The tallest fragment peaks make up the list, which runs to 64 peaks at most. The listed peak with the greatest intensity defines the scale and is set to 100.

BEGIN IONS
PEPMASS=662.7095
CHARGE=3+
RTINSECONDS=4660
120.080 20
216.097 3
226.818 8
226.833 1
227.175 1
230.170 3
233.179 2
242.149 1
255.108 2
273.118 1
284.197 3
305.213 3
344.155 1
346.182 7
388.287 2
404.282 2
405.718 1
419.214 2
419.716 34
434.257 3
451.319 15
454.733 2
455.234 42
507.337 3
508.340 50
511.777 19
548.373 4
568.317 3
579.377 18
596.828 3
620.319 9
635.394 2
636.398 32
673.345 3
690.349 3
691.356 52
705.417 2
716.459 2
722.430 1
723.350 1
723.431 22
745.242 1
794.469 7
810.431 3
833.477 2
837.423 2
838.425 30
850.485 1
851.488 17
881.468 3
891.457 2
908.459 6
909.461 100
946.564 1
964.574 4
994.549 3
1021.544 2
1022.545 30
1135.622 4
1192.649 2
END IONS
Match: [+304.2071]-EGEAFAILGASGAGK[+304.2071]
Est. probability: 0.99
Chemical formula: C76[13C]14H146N18[15N]4O27
Mass error: -0.6 ppm
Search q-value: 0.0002
Source protein: Lipoprotein-releasing system ATP-binding protein LolD (lolD, Q6MMY0)
Measured neutral mass: 1985.107 Da
Order not shown by the fragments: G2-E3
Peak labels:
imm. F 120.080
int(GAS) 216.097
int(IL) 227.175
int(LGA) 242.149
int(GASG) 273.118
int(ILG) 284.197
tag ion 305.213
b1 434.257
y1 451.319
y2 508.340
y3 579.377
b3 620.319
y4 636.398
b4-H2O 673.345
b4 691.356
y5-H2O 705.417
y5 723.431
y6 794.469
a5 810.431
y7-H2O 833.477
b5 838.425
y7 851.488
a6 881.468
b6-H2O 891.457
b6 909.461
y8-H2O 946.564
y8 964.574
a7 994.549
b7 1022.545
b8 1135.622
b9 1192.649

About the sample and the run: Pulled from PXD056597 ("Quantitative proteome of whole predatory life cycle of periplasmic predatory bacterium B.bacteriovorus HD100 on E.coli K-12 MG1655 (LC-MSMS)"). Sample organism: Bdellovibrio bacteriovorus HD100. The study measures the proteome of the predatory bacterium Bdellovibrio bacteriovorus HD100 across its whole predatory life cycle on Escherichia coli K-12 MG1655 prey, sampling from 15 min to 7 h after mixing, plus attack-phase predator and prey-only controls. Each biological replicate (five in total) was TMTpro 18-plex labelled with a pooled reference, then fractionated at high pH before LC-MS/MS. Recorded for this sample: strain: HD100 and K-12 MG1655; material: cell pellet; genotype: wild type; medium: Ca/HEPES buffer. The proteins underwent trypsin digestion. Data acquired on Orbitrap Fusion Lumos.